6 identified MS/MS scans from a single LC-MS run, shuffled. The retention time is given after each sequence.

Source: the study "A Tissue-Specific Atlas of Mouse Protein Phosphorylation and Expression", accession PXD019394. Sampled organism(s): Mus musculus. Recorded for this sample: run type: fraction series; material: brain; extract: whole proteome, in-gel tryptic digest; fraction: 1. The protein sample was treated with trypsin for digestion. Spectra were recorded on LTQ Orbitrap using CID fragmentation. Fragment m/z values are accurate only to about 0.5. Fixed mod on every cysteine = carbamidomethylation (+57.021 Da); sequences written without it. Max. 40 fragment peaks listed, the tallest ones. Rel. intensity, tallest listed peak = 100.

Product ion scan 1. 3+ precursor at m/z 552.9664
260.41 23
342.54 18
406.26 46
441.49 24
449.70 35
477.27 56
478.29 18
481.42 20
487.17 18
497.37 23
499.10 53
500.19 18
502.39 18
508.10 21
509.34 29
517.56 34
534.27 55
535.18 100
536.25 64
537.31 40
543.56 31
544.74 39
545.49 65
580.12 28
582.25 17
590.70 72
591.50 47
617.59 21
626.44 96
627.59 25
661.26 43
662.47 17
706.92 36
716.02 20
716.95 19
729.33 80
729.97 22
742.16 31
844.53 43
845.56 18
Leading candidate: QKENAAAALVALACAR
P(correct): 99%
Interpreted peaks:
m/z 406.26: y3
m/z 449.70: b9 2+
m/z 477.27: y4
m/z 478.29: y4 isotope
m/z 499.10: b10 2+
m/z 534.27: b11 2+
m/z 590.70: b12 2+ or y5
m/z 617.59: b13-H2O 2+
m/z 626.44: b13 2+
m/z 661.26: y6
m/z 742.16: b15 2+
Elution time: 61.4 minutes

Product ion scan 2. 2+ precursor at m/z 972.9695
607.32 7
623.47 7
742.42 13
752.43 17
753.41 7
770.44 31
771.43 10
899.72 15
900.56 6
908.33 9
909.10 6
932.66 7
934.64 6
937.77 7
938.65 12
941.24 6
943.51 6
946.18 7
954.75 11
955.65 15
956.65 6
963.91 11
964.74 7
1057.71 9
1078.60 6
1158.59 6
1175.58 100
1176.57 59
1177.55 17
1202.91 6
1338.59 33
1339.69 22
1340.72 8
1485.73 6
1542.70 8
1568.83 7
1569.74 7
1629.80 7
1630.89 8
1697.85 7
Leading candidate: FPASGFYPSGSQTQIETK
P(correct): 99%
Interpreted peaks:
m/z 607.32: b6
m/z 742.42: a7
m/z 752.43: b7-H2O
m/z 753.41: b7-H2O isotope
m/z 770.44: b7
m/z 771.43: b7 isotope
m/z 899.72: y17 2+
m/z 934.64: y8
m/z 963.91: precursor-H2O 2+
m/z 1078.60: y10
m/z 1158.59: y11-NH3
m/z 1175.58: y11
m/z 1176.57: y11 isotope
m/z 1338.59: y12
m/z 1339.69: y12 isotope
m/z 1485.73: y13
m/z 1542.70: y14
m/z 1568.83: b15
m/z 1569.74: b15 isotope
m/z 1629.80: y15
m/z 1697.85: b16
Elution time: 52.8 minutes

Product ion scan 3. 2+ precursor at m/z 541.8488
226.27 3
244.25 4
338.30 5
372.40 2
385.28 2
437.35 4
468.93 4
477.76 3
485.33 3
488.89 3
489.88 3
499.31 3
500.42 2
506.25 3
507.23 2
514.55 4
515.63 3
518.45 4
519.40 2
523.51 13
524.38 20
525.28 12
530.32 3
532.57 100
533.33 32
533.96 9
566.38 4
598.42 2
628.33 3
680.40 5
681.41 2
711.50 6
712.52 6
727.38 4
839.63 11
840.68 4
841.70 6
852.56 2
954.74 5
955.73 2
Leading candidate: KLEQVIKPK
P(correct): 99%
Interpreted peaks:
m/z 226.27: y2-H2O
m/z 244.25: y2
m/z 372.40: y3
m/z 485.33: y4
m/z 499.31: b4
m/z 532.57: precursor-H2O 2+
m/z 598.42: b5
m/z 711.50: b6
m/z 839.63: b7
m/z 840.68: b7 isotope
m/z 841.70: y7
m/z 954.74: y8
m/z 955.73: y8 isotope
Elution time: 23.7 minutes

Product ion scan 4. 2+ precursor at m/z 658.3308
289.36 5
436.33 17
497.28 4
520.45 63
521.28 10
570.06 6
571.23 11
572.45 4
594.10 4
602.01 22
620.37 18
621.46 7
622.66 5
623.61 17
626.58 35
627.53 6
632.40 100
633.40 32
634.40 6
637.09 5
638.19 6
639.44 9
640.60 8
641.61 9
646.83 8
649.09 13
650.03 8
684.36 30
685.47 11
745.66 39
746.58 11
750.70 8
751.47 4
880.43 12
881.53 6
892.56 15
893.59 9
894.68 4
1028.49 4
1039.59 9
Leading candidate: LYM[Oxidation]M[Oxidation]LPVFNR
P(correct): 99%
Interpreted peaks:
m/z 289.36: y2
m/z 436.33: y3
m/z 520.45: y8 2+
m/z 571.23: b4
m/z 602.01: y9 2+
m/z 632.40: y5
m/z 633.40: y5 isotope
m/z 684.36: b5
m/z 685.47: b5 isotope
m/z 745.66: y6
m/z 746.58: y6 isotope
m/z 880.43: b7
m/z 881.53: b7 isotope
m/z 892.56: y7
m/z 893.59: y7 isotope
m/z 1039.59: y8
Elution time: 57.2 minutes

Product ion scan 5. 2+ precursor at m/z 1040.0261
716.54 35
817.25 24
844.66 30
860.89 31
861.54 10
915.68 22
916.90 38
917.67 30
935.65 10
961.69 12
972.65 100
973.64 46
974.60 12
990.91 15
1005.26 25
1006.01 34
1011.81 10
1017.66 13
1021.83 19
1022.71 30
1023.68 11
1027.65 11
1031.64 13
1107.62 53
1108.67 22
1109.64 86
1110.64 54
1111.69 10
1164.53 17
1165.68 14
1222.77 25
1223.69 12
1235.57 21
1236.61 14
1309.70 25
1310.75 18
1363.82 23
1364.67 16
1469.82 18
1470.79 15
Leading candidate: VFLSYCSLHGAQGGGLASVR
P(correct): 99%
Interpreted peaks:
m/z 716.54: y8
m/z 817.25: y16 2+
m/z 844.66: y9
m/z 860.89: y17 2+
m/z 915.68: y10
m/z 916.90: y18 2+
m/z 972.65: y11
m/z 973.64: y11 isotope
m/z 990.91: y19 2+
m/z 1107.62: b9
m/z 1108.67: b9 isotope
m/z 1109.64: y12
m/z 1110.64: y12 isotope
m/z 1164.53: b10
m/z 1165.68: b10 isotope
m/z 1222.77: y13
m/z 1223.69: y13 isotope
m/z 1235.57: b11
m/z 1236.61: b11 isotope
m/z 1309.70: y14
m/z 1310.75: y14 isotope
m/z 1363.82: b12
m/z 1364.67: b12 isotope
m/z 1469.82: y15
m/z 1470.79: y15 isotope
Elution time: 56.3 minutes

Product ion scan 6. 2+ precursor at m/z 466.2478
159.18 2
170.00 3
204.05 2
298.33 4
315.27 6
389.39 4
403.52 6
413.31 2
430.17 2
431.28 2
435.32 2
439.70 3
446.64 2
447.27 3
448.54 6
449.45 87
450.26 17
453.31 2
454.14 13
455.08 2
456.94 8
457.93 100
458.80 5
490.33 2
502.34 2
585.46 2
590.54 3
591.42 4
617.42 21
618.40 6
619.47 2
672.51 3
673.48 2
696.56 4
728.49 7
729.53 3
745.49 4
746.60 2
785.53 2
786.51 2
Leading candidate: WQDILEK
P(correct): 98%
Interpreted peaks:
m/z 298.33: b2-NH3
m/z 315.27: b2
m/z 389.39: y3
m/z 430.17: b3
m/z 502.34: y4
m/z 617.42: y5
m/z 618.40: y5 isotope
m/z 728.49: y6-NH3
m/z 729.53: y6-NH3 isotope
m/z 745.49: y6
m/z 746.60: y6 isotope
Elution time: 47.7 minutes